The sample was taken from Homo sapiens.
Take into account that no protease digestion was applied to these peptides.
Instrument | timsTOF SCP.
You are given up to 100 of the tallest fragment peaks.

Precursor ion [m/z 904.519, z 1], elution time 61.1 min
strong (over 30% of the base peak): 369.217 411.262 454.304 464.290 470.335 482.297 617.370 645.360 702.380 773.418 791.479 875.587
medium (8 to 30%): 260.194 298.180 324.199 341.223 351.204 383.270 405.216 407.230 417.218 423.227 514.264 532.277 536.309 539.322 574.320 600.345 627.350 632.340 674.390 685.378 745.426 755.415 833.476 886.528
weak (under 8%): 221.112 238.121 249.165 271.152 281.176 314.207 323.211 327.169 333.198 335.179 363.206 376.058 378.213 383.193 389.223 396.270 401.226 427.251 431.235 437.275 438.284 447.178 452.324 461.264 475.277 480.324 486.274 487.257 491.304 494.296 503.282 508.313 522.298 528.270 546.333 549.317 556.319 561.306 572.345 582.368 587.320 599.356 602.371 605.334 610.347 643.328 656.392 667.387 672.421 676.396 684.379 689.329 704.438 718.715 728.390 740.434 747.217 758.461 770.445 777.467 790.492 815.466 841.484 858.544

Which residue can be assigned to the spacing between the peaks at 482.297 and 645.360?
The two peaks differ by 163.063; this matches tyrosine (Y), residue mass 163.063.

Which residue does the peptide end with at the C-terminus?
Leucine or isoleucine (L/I).

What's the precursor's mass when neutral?
A neutral mass of 903.512 Da follows from (m/z − 1.00728) × 1.

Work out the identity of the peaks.
423.227 (y4); 536.309 (y5 +L); 833.476 (y8 +PSL); 369.217 (b4); 482.297 (b5 +L); 645.360 (b6 +Y); 702.380 (b7 +G); 773.418 (b8 +A); 405.216 (y4-18); 815.466 (y8-18); 351.204 (b4-18); 464.290 (b5-18); 627.350 (b6-18); 755.415 (b8-18); 341.223 (a4); 454.304 (a5); 617.370 (a6); 674.390 (a7); 745.426 (a8); 298.180 (internal PSL); 314.207 (internal SLL); 411.262 (internal PSLL); 574.320 (internal PSLLY)

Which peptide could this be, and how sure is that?
APSLLYGAL, 0.99